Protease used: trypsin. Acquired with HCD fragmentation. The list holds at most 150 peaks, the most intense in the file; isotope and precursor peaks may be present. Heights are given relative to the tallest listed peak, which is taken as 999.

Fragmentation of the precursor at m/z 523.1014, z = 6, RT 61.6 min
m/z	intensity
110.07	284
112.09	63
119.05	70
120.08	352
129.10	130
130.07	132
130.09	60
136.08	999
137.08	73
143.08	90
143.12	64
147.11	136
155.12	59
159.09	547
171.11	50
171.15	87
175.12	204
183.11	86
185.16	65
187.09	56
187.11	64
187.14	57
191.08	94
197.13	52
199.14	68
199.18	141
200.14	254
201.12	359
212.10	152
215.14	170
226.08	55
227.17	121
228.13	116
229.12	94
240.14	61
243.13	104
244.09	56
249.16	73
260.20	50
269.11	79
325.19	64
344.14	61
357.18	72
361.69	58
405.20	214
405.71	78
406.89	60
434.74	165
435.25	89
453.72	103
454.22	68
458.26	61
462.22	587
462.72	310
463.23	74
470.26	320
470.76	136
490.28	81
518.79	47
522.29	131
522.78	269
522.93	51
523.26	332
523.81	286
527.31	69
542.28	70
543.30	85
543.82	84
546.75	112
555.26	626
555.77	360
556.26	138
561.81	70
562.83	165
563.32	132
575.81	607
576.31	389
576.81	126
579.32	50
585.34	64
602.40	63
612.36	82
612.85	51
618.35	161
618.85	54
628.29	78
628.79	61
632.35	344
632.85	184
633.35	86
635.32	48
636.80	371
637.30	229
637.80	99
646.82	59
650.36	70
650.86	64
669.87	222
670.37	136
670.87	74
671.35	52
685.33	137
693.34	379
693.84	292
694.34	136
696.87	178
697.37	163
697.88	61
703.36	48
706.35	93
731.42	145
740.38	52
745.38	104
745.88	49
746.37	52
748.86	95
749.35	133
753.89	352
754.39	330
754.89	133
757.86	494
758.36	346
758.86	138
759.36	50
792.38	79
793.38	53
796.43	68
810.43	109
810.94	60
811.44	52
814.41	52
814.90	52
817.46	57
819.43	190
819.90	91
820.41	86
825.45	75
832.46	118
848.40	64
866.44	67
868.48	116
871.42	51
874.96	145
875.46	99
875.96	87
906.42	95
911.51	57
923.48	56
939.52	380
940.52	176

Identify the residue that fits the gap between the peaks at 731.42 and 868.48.
The distance between the peaks is 137.06, which fits the residue mass of histidine (H), 137.06.

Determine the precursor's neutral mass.
3132.565 Da; that is (m/z − 1.00728) times 6.

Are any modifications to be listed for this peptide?
No, there is none to report.

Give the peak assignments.
immonium Y = 136.08, y8²⁺ = 555.26, b10²⁺ = 575.81, y7²⁺ = 462.22, immonium W = 159.09, y11²⁺ = 757.86, b10²⁺ 13C = 576.31, b8 = 939.52, y10²⁺ = 693.34, y9²⁺ = 636.80, y8²⁺ 13C = 555.77, b13²⁺ = 753.89, y11²⁺ 13C = 758.36, b11²⁺ = 632.35, b13²⁺ 13C = 754.39, b8²⁺ = 470.26, y7²⁺ 13C = 462.72, y10²⁺ 13C = 693.84, immonium H = 110.07, internal-NL-CO = 200.14, y9²⁺ 13C = 637.30, y6²⁺ = 405.20, y1 = 175.12, b11²⁺ 13C = 632.85, b12²⁺ = 696.87, b8 13C = 940.52, internal-LE-CO = 215.14, b7²⁺ = 434.74, b12²⁺ 13C = 697.37, internal-PN = 212.10, b15²⁺ = 874.96, b6 = 731.42, internal-II-CO = 199.18, y11²⁺ 13C2 = 758.86, b8²⁺ 13C = 470.76, y10²⁺ 13C2 = 694.34, b13²⁺ 13C2 = 754.89, y11-H2O²⁺ 13C = 749.35, b10²⁺ 13C2 = 576.81, internal-II = 227.17, internal-NL = 228.13, b7 = 868.48, y8-NH3²⁺ = 546.75, b14²⁺ = 810.43, b13-NH3²⁺ = 745.38, internal-LE = 243.13, y7-NH3²⁺ = 453.72, b15²⁺ 13C = 875.46, y9²⁺ 13C2 = 637.80, y11-H2O²⁺ = 748.86, y7-NH3 = 906.42, b7²⁺ 13C = 435.25, b15²⁺ 13C2 = 875.96, b11²⁺ 13C2 = 633.35, b4 = 490.28, y6²⁺ 13C = 405.71, y7²⁺ 13C2 = 463.23, immonium Y 13C = 137.08, internal-NLE = 357.18, y4-NH3 = 542.28, y7-NH3²⁺ 13C = 454.22, b15-NH3²⁺ = 866.44, y4³⁺ = 187.11, internal-PNL = 325.19, internal-GI-CO = 143.12, immonium R-NH3 = 112.09, b12²⁺ 13C2 = 697.88, y5²⁺ = 361.69, a8 = 911.51, internal-EN = 244.09, internal-EN-H2O = 226.08, y12²⁺ = 814.41, y12²⁺ 13C = 814.90, y13²⁺ = 871.42, internal-GI = 171.11, b9²⁺ = 518.79

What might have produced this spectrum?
{"YRGIIQHAPNLENIELYWNSYNNRR": "almost certain, 99%"}

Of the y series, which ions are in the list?
y1, y4, y5, y6, y7, y8, y9, y10, y11, y12 and y13.

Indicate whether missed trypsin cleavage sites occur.
Number missed: 2, directly after R2 and R24.

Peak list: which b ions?
b4, b6, b7, b8, b9, b10, b11, b12, b13, b14 and b15.